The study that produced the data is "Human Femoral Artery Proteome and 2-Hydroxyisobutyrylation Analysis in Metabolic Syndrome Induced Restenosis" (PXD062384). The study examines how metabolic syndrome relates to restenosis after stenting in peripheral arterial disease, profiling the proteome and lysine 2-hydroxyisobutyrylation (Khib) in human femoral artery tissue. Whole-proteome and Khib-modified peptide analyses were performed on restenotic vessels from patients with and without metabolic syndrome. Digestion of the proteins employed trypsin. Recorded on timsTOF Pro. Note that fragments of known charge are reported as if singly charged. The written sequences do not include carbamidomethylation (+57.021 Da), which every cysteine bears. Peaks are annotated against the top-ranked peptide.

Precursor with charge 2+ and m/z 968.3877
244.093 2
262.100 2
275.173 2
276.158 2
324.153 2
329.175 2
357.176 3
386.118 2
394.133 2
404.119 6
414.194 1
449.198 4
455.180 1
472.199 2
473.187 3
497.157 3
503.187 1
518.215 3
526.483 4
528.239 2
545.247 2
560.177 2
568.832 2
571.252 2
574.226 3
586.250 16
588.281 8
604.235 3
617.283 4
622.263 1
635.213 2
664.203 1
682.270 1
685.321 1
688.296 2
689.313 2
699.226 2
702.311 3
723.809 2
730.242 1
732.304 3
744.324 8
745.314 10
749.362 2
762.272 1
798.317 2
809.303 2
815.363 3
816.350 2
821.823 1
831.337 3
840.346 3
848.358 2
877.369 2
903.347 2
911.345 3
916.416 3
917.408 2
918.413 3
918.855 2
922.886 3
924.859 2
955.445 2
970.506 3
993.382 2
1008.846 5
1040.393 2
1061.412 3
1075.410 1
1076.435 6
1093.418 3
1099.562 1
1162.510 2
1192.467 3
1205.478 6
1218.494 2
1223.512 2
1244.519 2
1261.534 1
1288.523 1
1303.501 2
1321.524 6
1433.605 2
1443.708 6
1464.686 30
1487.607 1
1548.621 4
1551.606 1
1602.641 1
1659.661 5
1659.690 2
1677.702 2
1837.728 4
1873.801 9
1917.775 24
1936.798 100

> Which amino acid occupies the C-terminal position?
R = arginine.

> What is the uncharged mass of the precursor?
The expression (m/z − 1.00728) × 2 evaluates to 1934.761 Da.

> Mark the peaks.
449.198 = y3, 503.187 = b4, 586.250 = y4, 744.324 = y6, 798.317 = y7-NH3, 815.363 = y7, 916.416 = y8, 918.855 = y15++, 1076.435 = y9, 1192.467 = b10, 1205.478 = y10, 1303.501 = y11-NH3, 1433.605 = y12, 1487.607 = b13, 1548.621 = y13, 1659.661 = y14-NH3

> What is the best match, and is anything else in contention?
VCQDIDECTAGTHNCR (confidence 0.99)

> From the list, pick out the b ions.
b4, b10 and b13.

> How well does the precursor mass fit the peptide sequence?
Expected m/z 968.3907; deviation -3.1 ppm.

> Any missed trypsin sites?
No, none.

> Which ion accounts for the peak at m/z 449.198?
Peak m/z 449.198 -> y3: the last 3 residues (NCR), charge 1+.